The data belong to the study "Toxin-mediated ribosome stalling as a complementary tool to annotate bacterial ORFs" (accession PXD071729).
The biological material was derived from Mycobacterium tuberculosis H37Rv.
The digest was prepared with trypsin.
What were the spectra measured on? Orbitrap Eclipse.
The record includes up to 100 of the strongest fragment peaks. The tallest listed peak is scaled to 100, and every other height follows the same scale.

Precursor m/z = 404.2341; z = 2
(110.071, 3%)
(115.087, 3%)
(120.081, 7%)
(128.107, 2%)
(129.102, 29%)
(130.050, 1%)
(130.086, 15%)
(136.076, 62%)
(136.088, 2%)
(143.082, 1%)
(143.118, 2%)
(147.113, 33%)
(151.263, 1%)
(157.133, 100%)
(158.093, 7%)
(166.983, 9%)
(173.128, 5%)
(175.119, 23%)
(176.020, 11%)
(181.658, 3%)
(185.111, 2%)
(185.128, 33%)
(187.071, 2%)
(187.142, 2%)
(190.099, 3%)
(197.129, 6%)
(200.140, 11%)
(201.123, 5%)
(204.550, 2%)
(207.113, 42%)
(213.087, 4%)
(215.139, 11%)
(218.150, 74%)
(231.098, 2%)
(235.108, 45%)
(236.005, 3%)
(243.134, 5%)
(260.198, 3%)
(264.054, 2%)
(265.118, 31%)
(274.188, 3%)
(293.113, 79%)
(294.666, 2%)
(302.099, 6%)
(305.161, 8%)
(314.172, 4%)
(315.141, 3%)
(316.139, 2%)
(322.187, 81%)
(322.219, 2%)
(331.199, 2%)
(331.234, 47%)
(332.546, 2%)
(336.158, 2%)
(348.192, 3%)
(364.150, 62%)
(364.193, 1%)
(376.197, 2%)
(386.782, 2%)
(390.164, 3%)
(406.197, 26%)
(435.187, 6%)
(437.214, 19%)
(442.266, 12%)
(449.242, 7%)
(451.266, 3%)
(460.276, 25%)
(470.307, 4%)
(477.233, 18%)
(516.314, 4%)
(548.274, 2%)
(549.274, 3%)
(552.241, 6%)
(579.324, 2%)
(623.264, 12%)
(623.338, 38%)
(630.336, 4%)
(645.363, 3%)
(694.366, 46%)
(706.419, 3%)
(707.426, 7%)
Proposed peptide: LAYEIAK 99%
Mods: none
Mass error: -0.2 ppm
Share of listed intensity explained: 70%
Bonds covered: 5 of 6
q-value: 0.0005
Protein match: Small ribosomal subunit protein bS6 (rpsF, P9WH31)
Protein positions: 48-54
Species: Mycobacterium tuberculosis
Annotated peaks: 129.102: y1-H2O, 130.086: y1-NH3, 136.076: immonium Y, 147.113: y1, 157.133: a2, 185.128: b2, 200.140: y2-H2O, 201.123: y2-NH3, 207.113: int(AY-CO), 215.139: int(EI-CO), 218.150: y2, 235.108: int(AY), 243.134: int(EI), 265.118: int(YE-CO), 293.113: int(YE), 314.172: int(EIA), 331.234: y3, 348.192: b3, 364.150: int(AYE), 406.197: int(YEI), 442.266: y4-H2O, 449.242: a4, 460.276: y4, 477.233: b4, 623.338: y5